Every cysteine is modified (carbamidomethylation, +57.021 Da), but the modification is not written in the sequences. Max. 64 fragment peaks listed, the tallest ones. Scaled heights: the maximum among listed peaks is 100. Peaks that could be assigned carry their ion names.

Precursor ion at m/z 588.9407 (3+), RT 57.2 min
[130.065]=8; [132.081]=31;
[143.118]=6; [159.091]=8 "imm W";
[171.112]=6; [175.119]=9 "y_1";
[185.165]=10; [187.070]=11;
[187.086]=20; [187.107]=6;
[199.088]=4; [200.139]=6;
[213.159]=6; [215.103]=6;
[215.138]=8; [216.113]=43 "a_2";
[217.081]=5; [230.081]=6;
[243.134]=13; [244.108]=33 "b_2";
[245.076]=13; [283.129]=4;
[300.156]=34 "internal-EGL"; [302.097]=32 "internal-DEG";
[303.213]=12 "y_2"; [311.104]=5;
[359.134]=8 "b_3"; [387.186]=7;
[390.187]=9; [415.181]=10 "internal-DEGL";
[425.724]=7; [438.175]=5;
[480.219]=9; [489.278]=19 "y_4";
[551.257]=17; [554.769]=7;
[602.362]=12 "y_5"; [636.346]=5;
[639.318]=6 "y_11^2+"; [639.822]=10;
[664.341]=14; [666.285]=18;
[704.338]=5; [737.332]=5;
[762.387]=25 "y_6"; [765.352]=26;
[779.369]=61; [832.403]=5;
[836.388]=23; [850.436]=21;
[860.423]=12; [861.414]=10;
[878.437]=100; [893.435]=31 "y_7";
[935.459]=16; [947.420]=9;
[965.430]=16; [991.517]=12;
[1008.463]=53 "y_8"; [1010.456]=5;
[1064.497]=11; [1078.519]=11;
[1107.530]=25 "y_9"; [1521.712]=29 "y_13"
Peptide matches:
#1 GWDEGLVDMCIGEKR - 99%
PTMs: only the fixed ones
Precursor mass error: +1.8 ppm
Intensity explained: 38%
Cleavages seen: 11 of 14
Organism: Sordaria macrospora

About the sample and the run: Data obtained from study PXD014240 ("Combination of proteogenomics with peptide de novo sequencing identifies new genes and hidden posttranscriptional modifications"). The sample was taken from Sordaria macrospora. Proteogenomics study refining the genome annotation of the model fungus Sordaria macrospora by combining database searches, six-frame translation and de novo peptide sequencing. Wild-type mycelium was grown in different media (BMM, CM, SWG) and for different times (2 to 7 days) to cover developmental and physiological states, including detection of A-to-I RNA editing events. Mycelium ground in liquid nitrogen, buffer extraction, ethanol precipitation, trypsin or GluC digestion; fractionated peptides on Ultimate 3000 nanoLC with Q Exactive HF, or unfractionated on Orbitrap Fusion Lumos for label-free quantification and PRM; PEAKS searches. Sample conditions: strain: R19027 (wild type); genotype: wild type; genome: PRJNA391581; material: mycelium; time: 7 days; medium: BMM liquid medium; method: trypsin digestion, pH 8. Digestion enzyme: trypsin.